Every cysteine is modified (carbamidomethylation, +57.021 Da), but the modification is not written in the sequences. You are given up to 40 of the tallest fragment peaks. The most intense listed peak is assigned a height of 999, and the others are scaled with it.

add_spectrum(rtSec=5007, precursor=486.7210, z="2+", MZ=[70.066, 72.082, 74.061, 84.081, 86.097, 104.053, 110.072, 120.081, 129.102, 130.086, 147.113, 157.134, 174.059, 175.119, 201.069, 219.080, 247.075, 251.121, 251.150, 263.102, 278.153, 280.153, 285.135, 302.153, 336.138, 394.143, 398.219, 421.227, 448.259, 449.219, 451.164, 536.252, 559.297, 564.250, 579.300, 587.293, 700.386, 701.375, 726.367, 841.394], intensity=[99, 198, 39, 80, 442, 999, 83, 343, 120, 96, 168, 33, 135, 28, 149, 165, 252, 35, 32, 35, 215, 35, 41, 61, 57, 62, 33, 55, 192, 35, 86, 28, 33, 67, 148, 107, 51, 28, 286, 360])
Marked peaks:
147.11: y1
278.15: y2
448.26: y4
579.30: y5
726.37: y6
841.39: y7
247.08: b2
394.14: b3
129.10: y1-H2O
130.09: y1-NH3
219.08: a2
263.10: int DF
302.15: int MGL
336.14: int FMG
449.22: int FMGL
451.16: int DFMG
84.08: immonium K-NH3
86.10: immonium L/I
104.05: immonium M
120.08: immonium F
Candidates:
* MDFMGLMK	0.99
Mods: none; Precursor error: -0.4 ppm; Explained intensity: 76%; Observed mass: 971.427 Da

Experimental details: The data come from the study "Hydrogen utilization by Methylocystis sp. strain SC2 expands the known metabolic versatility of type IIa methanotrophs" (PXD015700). Organism(s): Methylocystis hydrogenophila. The protease here was trypsin. What were the spectra measured on? Q Exactive.